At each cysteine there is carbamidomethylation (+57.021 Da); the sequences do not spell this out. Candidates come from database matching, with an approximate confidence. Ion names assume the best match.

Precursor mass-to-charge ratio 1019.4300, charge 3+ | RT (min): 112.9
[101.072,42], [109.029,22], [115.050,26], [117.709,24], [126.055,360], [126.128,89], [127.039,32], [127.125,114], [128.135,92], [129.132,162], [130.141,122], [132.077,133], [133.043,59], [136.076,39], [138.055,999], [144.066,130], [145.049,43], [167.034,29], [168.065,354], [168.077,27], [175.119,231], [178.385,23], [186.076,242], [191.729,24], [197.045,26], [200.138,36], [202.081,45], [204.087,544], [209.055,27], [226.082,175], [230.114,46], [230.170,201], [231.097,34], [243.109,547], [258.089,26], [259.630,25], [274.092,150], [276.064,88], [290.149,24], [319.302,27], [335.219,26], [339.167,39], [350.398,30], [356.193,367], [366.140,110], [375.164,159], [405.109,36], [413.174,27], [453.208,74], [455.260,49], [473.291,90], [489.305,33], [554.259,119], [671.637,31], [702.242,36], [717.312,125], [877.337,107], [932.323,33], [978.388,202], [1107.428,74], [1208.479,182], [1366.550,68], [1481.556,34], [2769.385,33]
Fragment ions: 243.109 -> b2, 356.193 -> b3, 175.119 -> y1, 978.388 -> y7, 1208.479 -> y9, 226.082 -> b2-NH3, 717.312 -> y5, 554.259 -> y4, 877.337 -> y6, 453.208 -> y3, 1107.428 -> y8, 1366.550 -> y11, 133.043 -> immonium C(cam), 455.260 -> b4, 101.072 -> immonium Q, 136.076 -> immonium Y, 339.167 -> b3-NH3, 405.109 -> int(CDE), 1481.556 -> y12, 290.149 -> y2
Match: NQIVTATQSN[Deamidated]ICDEDSATETCYTYDR
Est. probability: 55%
Could also be: NQIVTATQ[Deamidated]SNICDEDSATETCYTYDR - 35%; NQIVTATQSNICDEDSATETCYTYDR isolated at M+1 - 5%
Organism: Homo sapiens
Precursor neutral mass: 3055.268 Da

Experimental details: The sample was prepared from Homo sapiens. Recorded for this sample: material: induced sputum supernatant. Peptide fragmentation: HCD.